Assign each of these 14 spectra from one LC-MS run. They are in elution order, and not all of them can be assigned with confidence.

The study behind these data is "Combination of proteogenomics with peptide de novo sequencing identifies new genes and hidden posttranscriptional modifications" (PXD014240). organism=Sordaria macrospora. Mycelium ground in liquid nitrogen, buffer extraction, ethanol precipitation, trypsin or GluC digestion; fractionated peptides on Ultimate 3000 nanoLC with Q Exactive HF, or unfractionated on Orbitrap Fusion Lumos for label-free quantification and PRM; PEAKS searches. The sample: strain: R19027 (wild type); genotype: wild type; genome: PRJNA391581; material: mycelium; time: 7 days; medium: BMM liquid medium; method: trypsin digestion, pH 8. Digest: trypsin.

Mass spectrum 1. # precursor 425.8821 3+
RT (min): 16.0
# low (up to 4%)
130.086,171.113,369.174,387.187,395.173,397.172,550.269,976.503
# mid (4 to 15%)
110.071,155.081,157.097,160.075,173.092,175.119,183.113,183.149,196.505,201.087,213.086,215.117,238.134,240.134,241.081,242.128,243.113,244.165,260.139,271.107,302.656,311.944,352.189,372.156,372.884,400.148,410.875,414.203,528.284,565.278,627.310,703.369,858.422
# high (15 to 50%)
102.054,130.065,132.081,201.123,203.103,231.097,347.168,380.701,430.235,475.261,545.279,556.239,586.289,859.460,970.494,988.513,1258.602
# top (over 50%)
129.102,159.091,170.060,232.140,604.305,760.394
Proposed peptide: WTEVGVEKN(deam)GR
Posterior probability: 99%
Matched intensity: 66%
Protein's organism: Sordaria macrospora
Assignments: 102.054 imm. E, 129.102 internal-VG-CO, 157.097 internal-VG, 159.091 imm. W, 175.119 y1, 203.103 internal-TE-CO, 213.086 internal-TE-H2O, 215.117 y2-NH3, 231.097 internal-TE, 232.140 y2, 238.134 y4(2+), 260.139 a2, 302.656 y5(2+), 347.168 y3, 352.189 y6(2+), 380.701 y7(2+), 387.187 internal-TEVG, 430.235 y8(2+), 475.261 y4, 545.279 y10(2+), 586.289 y5-H2O, 604.305 y5, 703.369 y6, 760.394 y7, 859.460 y8, 970.494 y9-H2O, 988.513 y9

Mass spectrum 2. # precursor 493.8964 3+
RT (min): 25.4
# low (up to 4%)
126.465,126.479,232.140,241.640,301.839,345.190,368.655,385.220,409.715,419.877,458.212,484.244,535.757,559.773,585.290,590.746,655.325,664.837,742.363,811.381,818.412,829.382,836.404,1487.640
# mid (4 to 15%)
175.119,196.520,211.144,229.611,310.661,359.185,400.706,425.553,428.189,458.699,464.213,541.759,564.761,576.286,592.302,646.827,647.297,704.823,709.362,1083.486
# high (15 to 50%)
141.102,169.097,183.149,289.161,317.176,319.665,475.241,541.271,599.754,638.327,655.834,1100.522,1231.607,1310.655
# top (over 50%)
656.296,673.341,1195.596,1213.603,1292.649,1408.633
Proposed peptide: APIDRSS(ph)PTWGGR
Posterior probability: 85%
Other contenders: APIDRS(ph)SPTWGGR 15%
Matched intensity: 62%
Protein's organism: Sordaria macrospora
Assignments, taking the likeliest candidate: 141.102 a2, 169.097 b2, 175.119 y1, 183.149 internal-PI-CO, 211.144 internal-PI, 229.611 y4-NH3(2+), 232.140 y2, 289.161 y3, 385.220 internal-IDR, 458.212 y4-NH3, 475.241 y4, 576.286 y5, 590.746 y10-H2O(2+), 599.754 y10(2+), 647.297 y11-H2O(2+), 655.325 y6-H2O, 655.834 y12-H3PO4(2+), 656.296 y11(2+), 673.341 y6, 704.823 y12(2+), 709.362 b7-H3PO4, 742.363 y7-H3PO4, 1100.522 y10-H3PO4, 1213.603 y11-H3PO4, 1310.655 y12-H3PO4, 1408.633 y12

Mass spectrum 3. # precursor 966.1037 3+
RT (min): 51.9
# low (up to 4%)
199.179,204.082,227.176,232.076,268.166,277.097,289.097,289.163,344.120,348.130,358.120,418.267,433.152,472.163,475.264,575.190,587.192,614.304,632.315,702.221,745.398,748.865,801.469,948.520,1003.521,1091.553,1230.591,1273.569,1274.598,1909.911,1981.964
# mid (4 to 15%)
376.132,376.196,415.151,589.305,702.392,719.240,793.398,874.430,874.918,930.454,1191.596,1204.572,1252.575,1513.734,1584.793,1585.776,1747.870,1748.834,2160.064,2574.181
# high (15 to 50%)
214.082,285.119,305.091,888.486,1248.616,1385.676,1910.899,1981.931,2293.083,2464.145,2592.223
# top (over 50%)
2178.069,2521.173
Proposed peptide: SGC(cam)AGGNDPVAYYAQHGTSDSVLNVSGGR
Posterior probability: 99%
Matched intensity: 83%
Protein's organism: Sordaria macrospora
Assignments: 204.082 internal-C(cam)A-CO, 232.076 internal-C(cam)A, 268.166 internal-PVA, 277.097 a3, 289.097 internal-GC(cam)A, 289.163 y3, 305.091 b3, 344.120 internal-GGND, 358.120 b4-H2O, 376.132 b4, 376.196 y4, 433.152 b5, 472.163 b6-H2O, 475.264 y5, 587.192 b7-NH3, 589.305 y6, 702.221 b8-NH3, 702.392 y7, 719.240 b8, 748.865 y15-NH3(2+), 801.469 y8, 874.430 y17(2+), 888.486 y9, 1003.521 y10, 1191.596 y12, 1230.591 y13-H2O, 1248.616 y13, 1252.575 y25-NH3(2+), 1385.676 y14, 1513.734 y15, 1584.793 y16, 1747.870 y17, 1910.899 y18, 1981.931 y19, 2160.064 y21-H2O, 2178.069 y21, 2293.083 y22, 2464.145 y24, 2521.173 y25, 2574.181 y26-H2O, 2592.223 y26

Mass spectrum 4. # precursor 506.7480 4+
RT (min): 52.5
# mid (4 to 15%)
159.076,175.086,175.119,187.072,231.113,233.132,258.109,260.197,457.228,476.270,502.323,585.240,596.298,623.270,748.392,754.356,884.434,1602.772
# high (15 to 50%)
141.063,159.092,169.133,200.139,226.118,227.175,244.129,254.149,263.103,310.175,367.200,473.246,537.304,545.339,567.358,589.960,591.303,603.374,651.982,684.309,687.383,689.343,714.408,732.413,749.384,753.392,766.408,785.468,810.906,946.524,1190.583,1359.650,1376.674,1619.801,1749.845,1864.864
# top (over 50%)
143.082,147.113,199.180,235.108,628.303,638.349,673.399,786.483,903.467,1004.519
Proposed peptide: AADFN(deam)KWWTHQTGLGYK
Posterior probability: 55%
Other contenders: something unlisted 45%
Assignments: 143.082 b2, 147.113 y1, 159.076 internal-TG, 159.092 imm. W, 187.072 internal-AD, 235.108 internal-DF-CO, 244.129 internal-N(deam)K, 258.109 b3, 263.103 internal-DF, 310.175 y2, 367.200 y3, 537.304 y5, 638.349 y6, 748.392 y7-H2O, 749.384 y7-NH3, 766.408 y7, 903.467 y8, 1004.519 y9, 1190.583 y10, 1359.650 y11-NH3, 1376.674 y11, 1602.772 y13-NH3, 1619.801 y13, 1749.845 y14-NH3, 1864.864 y15-NH3

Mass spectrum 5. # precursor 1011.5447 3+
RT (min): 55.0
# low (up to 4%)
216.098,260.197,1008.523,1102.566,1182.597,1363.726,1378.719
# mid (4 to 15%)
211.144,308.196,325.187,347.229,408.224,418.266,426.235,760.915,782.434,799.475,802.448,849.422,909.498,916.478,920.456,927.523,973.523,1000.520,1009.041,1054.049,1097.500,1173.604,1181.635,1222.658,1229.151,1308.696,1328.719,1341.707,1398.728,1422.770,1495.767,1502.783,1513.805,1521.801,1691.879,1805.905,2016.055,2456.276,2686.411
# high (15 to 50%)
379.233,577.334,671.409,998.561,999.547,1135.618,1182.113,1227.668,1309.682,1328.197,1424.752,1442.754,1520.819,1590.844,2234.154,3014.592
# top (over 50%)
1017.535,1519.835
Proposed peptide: PPIAPTPQNTPLNTAPISSHAQQPGVASIK
Posterior probability: 99%
Matched intensity: 75%
Protein's organism: Sordaria macrospora
Assignments: 211.144 internal-PI, 216.098 internal-NT, 260.197 y2, 308.196 b3, 325.187 internal-PLN, 347.229 y3, 379.233 b4, 418.266 y4, 426.235 internal-NTPL, 577.334 b6, 671.409 y7, 782.434 y8-NH3, 799.475 y8, 802.448 b8, 909.498 y9-H2O, 916.478 b9, 927.523 y9, 998.561 y10, 999.547 y20-H2O(2+), 1000.520 b10-NH3, 1009.041 b20-H2O(2+), 1017.535 b10, 1135.618 y11, 1222.658 y12, 1227.668 b12, 1309.682 y13, 1341.707 b13, 1378.719 b28-NH3(2+), 1422.770 y14, 1424.752 b14-H2O, 1442.754 b14, 1495.767 b15-H2O, 1502.783 y15-NH3, 1513.805 b15, 1519.835 y15, 1590.844 y16, 1691.879 y17, 2016.055 y20, 2234.154 b22, 2456.276 y24, 2686.411 b27

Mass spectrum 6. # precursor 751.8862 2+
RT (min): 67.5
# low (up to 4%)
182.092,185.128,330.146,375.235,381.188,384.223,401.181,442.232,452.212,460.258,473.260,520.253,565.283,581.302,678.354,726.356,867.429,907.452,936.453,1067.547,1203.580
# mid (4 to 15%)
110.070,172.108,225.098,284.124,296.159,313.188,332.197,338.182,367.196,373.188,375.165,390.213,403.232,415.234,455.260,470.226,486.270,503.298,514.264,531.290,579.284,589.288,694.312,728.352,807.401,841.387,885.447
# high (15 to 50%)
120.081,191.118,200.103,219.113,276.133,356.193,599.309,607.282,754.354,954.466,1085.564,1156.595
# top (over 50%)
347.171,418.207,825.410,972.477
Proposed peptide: AFQAIFPEGSVHSL
Posterior probability: 99%
Matched intensity: 84%
Protein's organism: Sordaria macrospora
Assignments: 110.070 imm. H, 120.081 imm. F, 172.108 internal-QA-CO, 185.128 internal-AI, 191.118 a2, 200.103 internal-QA, 219.113 b2, 225.098 internal-HS, 276.133 internal-FQ, 284.124 internal-PEG, 313.188 internal-QAI, 330.146 b3-NH3, 332.197 internal-AIF, 338.182 y3-H2O, 347.171 b3, 356.193 y3, 381.188 internal-GSVH, 390.213 a4, 401.181 b4-NH3, 418.207 b4, 455.260 y4, 460.258 internal-FQAI, 470.226 internal-PEGSV, 503.298 a5, 514.264 b5-NH3, 531.290 b5, 581.302 y6-H2O, 599.309 y6, 607.282 internal-PEGSVH, 678.354 b6, 728.352 y7, 807.401 y8-H2O, 825.410 y8, 954.466 y9-H2O, 972.477 y9, 1067.547 y10-H2O, 1085.564 y10, 1156.595 y11

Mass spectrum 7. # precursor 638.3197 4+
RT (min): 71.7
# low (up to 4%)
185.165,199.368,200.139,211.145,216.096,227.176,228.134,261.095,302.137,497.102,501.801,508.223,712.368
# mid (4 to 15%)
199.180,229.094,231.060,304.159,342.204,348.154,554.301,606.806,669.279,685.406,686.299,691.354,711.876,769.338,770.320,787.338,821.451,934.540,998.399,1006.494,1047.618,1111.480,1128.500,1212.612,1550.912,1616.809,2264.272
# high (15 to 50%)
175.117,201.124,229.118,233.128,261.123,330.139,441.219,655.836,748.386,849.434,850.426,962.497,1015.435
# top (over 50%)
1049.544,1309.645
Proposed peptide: N(deam)DVENLTNNIIPYSLTGHIHER
Posterior probability: 98%
Matched intensity: 82%
Protein's organism: Sordaria macrospora
Assignments: 175.117 y1, 199.180 internal-II-CO, 200.139 internal-NL-CO, 201.124 internal-SL, 211.145 internal-IP, 216.096 internal-TN, 227.176 internal-II, 228.134 internal-NL, 229.094 internal-NN, 229.118 internal-VE, 231.060 b2, 233.128 internal-PY-CO, 261.123 internal-PY, 302.137 a3, 304.159 y2, 330.139 internal-TNN, 348.154 internal-PYS, 441.219 y3, 554.301 y4, 606.806 y10(2+), 669.279 b6-NH3, 686.299 b6, 691.354 y5, 711.876 y12(2+), 748.386 y6, 769.338 b7-H2O, 770.320 b7-NH3, 787.338 b7, 849.434 y7, 998.399 b9-NH3, 1015.435 b9, 1049.544 y9, 1111.480 b10-NH3, 1128.500 b10, 1212.612 y10, 1309.645 y11

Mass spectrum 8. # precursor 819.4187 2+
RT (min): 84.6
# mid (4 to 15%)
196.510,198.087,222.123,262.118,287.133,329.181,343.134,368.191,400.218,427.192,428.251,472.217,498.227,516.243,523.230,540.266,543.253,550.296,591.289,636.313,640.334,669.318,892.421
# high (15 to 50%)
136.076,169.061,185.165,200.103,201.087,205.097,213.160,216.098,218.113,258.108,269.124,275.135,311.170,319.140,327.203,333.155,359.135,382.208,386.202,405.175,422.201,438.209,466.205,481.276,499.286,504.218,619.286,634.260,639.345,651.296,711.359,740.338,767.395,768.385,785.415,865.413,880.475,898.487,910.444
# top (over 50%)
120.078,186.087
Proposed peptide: VINTASAAGLFGNFGQA
Posterior probability: 99%
Matched intensity: 67%
Protein's organism: Sordaria macrospora
Assignments: 120.078 imm. F, 185.165 a2, 186.087 internal-GQ, 198.087 internal-NT-H2O, 200.103 y2-H2O, 201.087 y2-NH3, 205.097 internal-FG, 213.160 b2, 216.098 internal-NT, 218.113 y2, 258.108 y3-NH3, 262.118 internal-NF, 269.124 internal-NTA-H2O, 275.135 y3, 287.133 internal-NTA, 311.170 internal-INT-H2O, 319.140 internal-FGN, 327.203 b3, 329.181 internal-INT, 333.155 internal-FGQ, 400.218 internal-INTA, 405.175 y4-NH3, 422.201 y4, 428.251 b4, 466.205 internal-FGNF, 481.276 b5-H2O, 499.286 b5, 639.345 b7-H2O, 640.334 b7-NH3, 711.359 b8-NH3, 740.338 y7, 767.395 b9-H2O, 768.385 b9-NH3, 785.415 b9, 898.487 b10, 910.444 y9

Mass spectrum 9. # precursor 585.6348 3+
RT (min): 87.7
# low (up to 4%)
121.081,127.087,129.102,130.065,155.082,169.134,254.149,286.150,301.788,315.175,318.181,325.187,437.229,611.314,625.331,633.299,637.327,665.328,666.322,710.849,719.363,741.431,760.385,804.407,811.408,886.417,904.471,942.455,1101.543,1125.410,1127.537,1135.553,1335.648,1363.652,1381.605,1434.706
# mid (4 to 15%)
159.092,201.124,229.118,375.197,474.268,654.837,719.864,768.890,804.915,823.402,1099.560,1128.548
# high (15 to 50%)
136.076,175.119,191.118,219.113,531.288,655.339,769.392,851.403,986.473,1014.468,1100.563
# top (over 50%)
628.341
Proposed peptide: FAVEPVWYLPGVAER with a sodium ion in place of a proton (+21.982 Da) (unlocalised)
Posterior probability: 90%
Protein's organism: Sordaria macrospora
Assignments: 127.087 internal-PG-CO, 136.076 imm. Y, 155.082 internal-PG, 159.092 imm. W, 175.119 y1, 191.118 a2, 219.113 b2, 254.149 internal-PGV, 286.150 y2-H2O, 318.181 b3, 325.187 internal-PGVA, 375.197 y3, 474.268 y4, 531.288 y5, 611.314 y6-NH3, 628.341 y6, 665.328 b6, 710.849 y12-NH3(2+), 719.363 y12(2+), 741.431 y7, 760.385 y13-NH3(2+), 768.890 y13(2+), 804.407 y14(2+), 851.403 b7, 986.473 a8, 1014.468 b8, 1099.560 a9, 1127.537 b9

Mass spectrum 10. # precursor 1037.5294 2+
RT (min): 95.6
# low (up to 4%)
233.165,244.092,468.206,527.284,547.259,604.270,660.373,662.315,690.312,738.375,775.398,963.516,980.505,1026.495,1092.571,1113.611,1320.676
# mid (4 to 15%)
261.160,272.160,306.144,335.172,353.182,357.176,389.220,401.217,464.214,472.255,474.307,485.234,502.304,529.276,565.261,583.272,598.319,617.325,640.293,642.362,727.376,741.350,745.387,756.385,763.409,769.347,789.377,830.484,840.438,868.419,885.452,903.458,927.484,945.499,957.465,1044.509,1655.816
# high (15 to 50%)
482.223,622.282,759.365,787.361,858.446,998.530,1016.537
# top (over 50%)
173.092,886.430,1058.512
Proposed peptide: FLAGIDQISAPPGTETGFVPG
Posterior probability: 99%
Matched intensity: 47%
Protein's organism: Sordaria macrospora
Assignments: 173.092 y2, 233.165 a2, 261.160 b2, 272.160 y3, 306.144 internal-TGF, 353.182 internal-SAPP, 357.176 internal-IDQ, 389.220 b4, 401.217 y4-H2O, 474.307 a5, 482.223 internal-PPGTE, 502.304 b5, 583.272 internal-PPGTET, 617.325 b6, 727.376 b7-H2O, 745.387 b7, 789.377 y8-H2O, 927.484 b9-H2O, 945.499 b9, 998.530 b10-H2O, 1016.537 b10, 1058.512 y11, 1113.611 b11, 1655.816 b17

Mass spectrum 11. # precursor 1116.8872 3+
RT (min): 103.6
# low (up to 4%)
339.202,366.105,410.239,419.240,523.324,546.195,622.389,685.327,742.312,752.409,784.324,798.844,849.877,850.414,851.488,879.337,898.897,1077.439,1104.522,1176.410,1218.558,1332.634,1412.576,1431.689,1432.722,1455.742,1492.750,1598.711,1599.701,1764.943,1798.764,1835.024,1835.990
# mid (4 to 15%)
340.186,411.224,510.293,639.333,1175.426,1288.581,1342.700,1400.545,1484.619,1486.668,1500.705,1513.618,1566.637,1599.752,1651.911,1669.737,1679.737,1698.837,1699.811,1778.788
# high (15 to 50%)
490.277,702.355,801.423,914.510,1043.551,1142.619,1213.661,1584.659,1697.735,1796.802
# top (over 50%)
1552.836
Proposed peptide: TPS(ph)PTEESEHPQIAIVPIEAVEIVPDAPFR
Posterior probability: 70%
Other contenders: T(ph)PSPTEESEHPQIAIVPIEAVEIVPDAPFR 25%
Protein's organism: Sordaria macrospora
Assignments, taking the likeliest candidate: 339.202 internal-PQI, 340.186 internal-PIE, 366.105 b3, 410.239 internal-PQIA, 411.224 internal-PIEA, 419.240 y3, 490.277 y4, 510.293 internal-PIEAV, 523.324 internal-PQIAI, 546.195 b5-H2O, 622.389 internal-PQIAIV, 639.333 internal-PIEAVE, 685.327 y6-NH3, 702.355 y6, 784.324 b14-NH3(2+), 801.423 y7, 914.510 y8, 1043.551 y9, 1077.439 b10-H3PO4, 1142.619 y10, 1175.426 b10, 1213.661 y11, 1342.700 y12, 1400.545 b12, 1486.668 b14-H3PO4, 1513.618 b13, 1552.836 y14, 1566.637 b14-H2O, 1584.659 b14, 1599.752 b15-H3PO4, 1651.911 y15, 1669.737 a15, 1679.737 b15-H2O, 1697.735 b15, 1698.837 b16-H3PO4, 1778.788 b16-H2O, 1796.802 b16

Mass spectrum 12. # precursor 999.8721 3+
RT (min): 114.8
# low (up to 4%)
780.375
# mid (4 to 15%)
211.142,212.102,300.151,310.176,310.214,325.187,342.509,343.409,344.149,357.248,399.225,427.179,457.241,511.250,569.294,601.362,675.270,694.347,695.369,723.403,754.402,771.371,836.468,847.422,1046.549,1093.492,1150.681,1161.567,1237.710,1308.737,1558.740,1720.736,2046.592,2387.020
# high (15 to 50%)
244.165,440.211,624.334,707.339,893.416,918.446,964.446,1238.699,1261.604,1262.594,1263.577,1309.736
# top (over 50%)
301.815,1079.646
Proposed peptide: IN(deam)AVSTPYALDDLTTLASAPNLDAIVIPK
Posterior probability: 85%
Other contenders: something unlisted 15%
Matched intensity: 45%
Protein's organism: Sordaria macrospora
Assignments: 244.165 y2, 300.151 b3, 310.214 internal-VIP, 325.187 internal-PNL, 357.248 y3, 399.225 b4, 440.211 internal-PNLD, 511.250 internal-PNLDA, 569.294 b6-H2O, 624.334 internal-PNLDAI, 847.422 b8, 918.446 b9, 1079.646 y10, 1150.681 y11, 1237.710 y12, 1261.604 b12, 1308.737 y13, 1558.740 b15-H2O

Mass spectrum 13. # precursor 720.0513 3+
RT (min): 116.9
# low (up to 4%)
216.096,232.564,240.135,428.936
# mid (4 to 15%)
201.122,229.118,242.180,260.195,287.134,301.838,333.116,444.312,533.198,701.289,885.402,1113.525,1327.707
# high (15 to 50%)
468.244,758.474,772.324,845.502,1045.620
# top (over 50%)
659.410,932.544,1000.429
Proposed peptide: AENW(diox)PAAIDILSSVSQALLK
Posterior probability: 85%
Other contenders: something unlisted 15%
Matched intensity: 93%
Protein's organism: Sordaria macrospora
Assignments: 201.122 internal-LS, 216.096 internal-SQ, 229.118 internal-ID, 240.135 internal-PAA, 260.195 y2, 287.134 a3, 333.116 internal-NW(diox), 444.312 y4, 468.244 internal-PAAID, 533.198 b4, 659.410 y6, 701.289 b6, 758.474 y7, 772.324 b7, 845.502 y8, 885.402 b8, 932.544 y9, 1000.429 b9, 1045.620 y10, 1113.525 b10

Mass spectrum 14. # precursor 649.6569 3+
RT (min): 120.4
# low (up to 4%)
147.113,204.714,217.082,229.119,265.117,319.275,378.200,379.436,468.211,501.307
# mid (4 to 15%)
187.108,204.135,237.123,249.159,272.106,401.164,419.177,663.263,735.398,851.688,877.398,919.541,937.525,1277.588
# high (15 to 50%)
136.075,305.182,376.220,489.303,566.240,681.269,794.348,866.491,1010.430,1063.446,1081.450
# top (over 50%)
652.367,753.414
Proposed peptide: C(pyrocam)KFFDLTDALTYLATGK
Posterior probability: 75%
Other contenders: something unlisted 25%
Assignments: 136.075 imm. Y, 147.113 y1, 187.108 y2-NH3, 204.135 y2, 217.082 internal-TD, 229.119 internal-DL, 237.123 internal-TY-CO, 265.117 internal-TY, 272.106 b2, 305.182 y3, 376.220 y4, 378.200 internal-LTY, 401.164 b3-H2O, 419.177 b3, 489.303 y5, 566.240 b4, 652.367 y6, 663.263 b5-H2O, 681.269 b5, 735.398 y7-H2O, 753.414 y7, 794.348 b6, 866.491 y8, 877.398 b7-H2O, 937.525 y9, 1010.430 b8, 1063.446 b9-H2O, 1277.588 b11-H2O